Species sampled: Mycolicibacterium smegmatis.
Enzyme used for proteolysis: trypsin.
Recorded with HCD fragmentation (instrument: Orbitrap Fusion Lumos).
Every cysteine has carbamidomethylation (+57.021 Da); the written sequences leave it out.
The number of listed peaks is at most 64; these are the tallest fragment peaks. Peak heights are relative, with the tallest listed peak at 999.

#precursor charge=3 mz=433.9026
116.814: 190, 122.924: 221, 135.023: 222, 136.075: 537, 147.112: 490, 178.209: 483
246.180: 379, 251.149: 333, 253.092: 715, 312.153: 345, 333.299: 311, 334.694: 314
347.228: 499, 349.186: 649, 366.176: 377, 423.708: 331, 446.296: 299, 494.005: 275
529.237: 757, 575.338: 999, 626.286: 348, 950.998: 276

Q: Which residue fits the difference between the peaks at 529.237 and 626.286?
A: The observed gap, 97.049, agrees with the residue mass of proline (P), 97.053.

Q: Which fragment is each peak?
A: 136.08: immonium Y; 147.11: y1; 246.18: y2; 251.15: internal LH; 253.09: internal HD; 312.15: internal DPV; 347.23: y3; 366.18: internal LHD; 446.30: y4; 529.24: b4; 575.34: y5; 626.29: b5

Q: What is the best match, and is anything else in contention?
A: YLHDPVEVTVK
Confidence: 99%

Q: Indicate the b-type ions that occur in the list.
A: b4 and b5.

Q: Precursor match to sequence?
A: With a calculated m/z of 433.9030, the error comes to -0.8 ppm.